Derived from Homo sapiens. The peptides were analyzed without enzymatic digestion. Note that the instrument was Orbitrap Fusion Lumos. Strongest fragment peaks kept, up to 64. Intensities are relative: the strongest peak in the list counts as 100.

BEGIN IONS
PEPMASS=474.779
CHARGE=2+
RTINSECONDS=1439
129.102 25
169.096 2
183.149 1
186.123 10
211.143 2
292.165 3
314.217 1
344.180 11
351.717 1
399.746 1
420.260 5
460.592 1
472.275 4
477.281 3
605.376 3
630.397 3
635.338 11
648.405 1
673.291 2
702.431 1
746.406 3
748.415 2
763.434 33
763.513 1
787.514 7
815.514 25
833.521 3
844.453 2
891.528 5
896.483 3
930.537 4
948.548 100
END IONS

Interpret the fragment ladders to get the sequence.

The precursor appears at m/z 474.779 with charge 2+; its neutral mass is 947.543 Da.

From the C-terminus, the y series, with water plus one proton (19.018) as its origin:
y ion 344.180: +325.162 = an open gap
y ion 472.275: +128.095 = K
y ion 635.338: +163.063 = Y
y ion 763.434: +128.096 = K
y ion 891.528: +128.094 = K
Subtract the last y ion from the whole peptide (MH+): 57.02 = G

From a start of one proton (1.007), the b ions read from the N-terminal end:
b2 186.123: +185.116 = a gap that fits G + K (order open)
b3 314.217: +128.094 = K
b4 477.281: +163.064 = Y
b5 605.376: +128.095 = K
b6 702.431: +97.055 = P
b7 815.514: +113.083 = L/I
How far from the last b ion to MH+ minus water? 115.03 = D

The spectrum is assigned to GKKYKPLD, calculated mass 947.544 Da. Telling L from I takes more than these masses.

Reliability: 99%
Peak identities: b2-NH3 at 169.096, int(PL-CO) at 183.149, b2 at 186.123, int(PL) at 211.143, int(KY) at 292.165, b3 at 314.217, y3 at 344.180, b6 2+ at 351.717, b7-NH3 2+ at 399.746, int(KKY) at 420.260, y4 at 472.275, b4 at 477.281, b5 at 605.376, y5 at 635.338, b6 at 702.431, y6-NH3 at 746.406, y6 at 763.434, a7 at 787.514, b7 at 815.514, y7 at 891.528, p at 948.548